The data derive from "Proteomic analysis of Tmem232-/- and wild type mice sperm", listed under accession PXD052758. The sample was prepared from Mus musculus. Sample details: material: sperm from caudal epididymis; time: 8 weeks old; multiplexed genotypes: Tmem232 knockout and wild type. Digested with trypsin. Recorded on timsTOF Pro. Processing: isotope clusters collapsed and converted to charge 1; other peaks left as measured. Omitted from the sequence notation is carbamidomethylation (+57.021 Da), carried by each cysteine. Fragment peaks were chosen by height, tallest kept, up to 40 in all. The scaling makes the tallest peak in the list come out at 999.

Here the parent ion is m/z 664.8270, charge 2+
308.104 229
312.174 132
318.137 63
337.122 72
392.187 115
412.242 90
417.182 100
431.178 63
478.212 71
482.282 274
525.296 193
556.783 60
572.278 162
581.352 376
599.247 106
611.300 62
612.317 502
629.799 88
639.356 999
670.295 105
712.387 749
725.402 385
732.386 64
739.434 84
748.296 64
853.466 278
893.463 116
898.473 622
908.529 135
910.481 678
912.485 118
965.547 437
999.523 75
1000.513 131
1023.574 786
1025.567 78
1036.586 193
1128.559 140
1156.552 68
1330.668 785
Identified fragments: y4 482.282; y5 581.352; y6 712.387; y7 898.473; y8 999.523; y9 1128.559; b4 431.178; b6 748.296; b5-H2O 599.247
Best hit: AEETWMVIHGR [almost certain, 99%]
Mods: none; Formula: C58H89N17O17S; Calculated monoisotopic mass: 1327.6343 Da; Precursor mass error: +3.9 ppm; Intensity explained: 25%; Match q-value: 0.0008; Observed mass: 1327.639 Da; Termini: one end was not made by the enzyme; Residues whose order the peaks leave open: A1-E2, I8-R11